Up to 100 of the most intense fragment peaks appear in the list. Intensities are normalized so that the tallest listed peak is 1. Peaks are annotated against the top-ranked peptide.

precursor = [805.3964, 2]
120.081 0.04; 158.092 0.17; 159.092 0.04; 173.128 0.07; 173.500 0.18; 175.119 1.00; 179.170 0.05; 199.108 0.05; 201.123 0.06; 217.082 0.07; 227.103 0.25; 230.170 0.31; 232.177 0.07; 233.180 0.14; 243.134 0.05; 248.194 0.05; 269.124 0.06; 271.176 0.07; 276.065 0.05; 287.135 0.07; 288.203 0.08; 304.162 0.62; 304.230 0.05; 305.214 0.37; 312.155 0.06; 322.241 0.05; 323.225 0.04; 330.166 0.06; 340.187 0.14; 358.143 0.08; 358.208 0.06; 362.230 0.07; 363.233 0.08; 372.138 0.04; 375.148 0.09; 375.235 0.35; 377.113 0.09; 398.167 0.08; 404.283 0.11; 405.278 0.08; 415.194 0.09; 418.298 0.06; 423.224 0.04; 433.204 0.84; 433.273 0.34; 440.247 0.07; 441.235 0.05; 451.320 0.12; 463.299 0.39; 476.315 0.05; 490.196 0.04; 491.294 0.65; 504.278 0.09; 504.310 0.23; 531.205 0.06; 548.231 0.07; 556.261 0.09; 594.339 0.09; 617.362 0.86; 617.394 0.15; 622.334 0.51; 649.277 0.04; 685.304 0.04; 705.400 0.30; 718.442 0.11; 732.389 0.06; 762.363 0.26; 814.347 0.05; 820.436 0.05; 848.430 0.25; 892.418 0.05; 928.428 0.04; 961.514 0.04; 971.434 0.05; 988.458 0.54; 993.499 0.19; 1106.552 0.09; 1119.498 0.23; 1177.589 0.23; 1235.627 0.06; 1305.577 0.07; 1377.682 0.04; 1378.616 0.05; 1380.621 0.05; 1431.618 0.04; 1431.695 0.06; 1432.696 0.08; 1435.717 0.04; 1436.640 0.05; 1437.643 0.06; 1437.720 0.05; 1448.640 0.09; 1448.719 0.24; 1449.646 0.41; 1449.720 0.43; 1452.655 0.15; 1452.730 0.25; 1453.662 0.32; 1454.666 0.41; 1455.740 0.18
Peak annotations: y1 = 175.119; y2 = 304.162; y3 = 433.204; y4 = 548.231; y5 = 649.277; y6 = 762.363; y8 = 988.458; y9 = 1119.498; b1 = 491.294; b2 = 622.334; b4 = 848.430; b5 = 961.514; b7 = 1177.589; y1-NH3 = 158.092; y2-NH3 = 287.135; y3-H2O = 415.194; y4-NH3 = 531.205; y8-NH3 = 971.434; a1 = 463.299; a2 = 594.339; a4 = 820.436; internal-ITD-H2O = 312.155; internal-ITD = 330.166; internal-PEI = 340.187; internal-MPE = 358.143; internal-PEIT = 441.235; internal-PEITD = 556.261; internal-PEITDE = 685.304; immonium W = 159.092; tag ion = 305.214
Best match: [TMTpro]-WMPEITDEER
P(correct): 0.99
Matched intensity: 45%
Cleavages seen: 8 of 9
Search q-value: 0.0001
Protein's organism: Rattus norvegicus
Neutral mass: 1608.778 Da
Stretches of unproven order: P3-E4

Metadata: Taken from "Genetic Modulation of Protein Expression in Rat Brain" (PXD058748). Sample from Rattus norvegicus. Experimental condition: material: whole brain. Digestion was done with trypsin. Instrument = Orbitrap Fusion; fragmentation = HCD.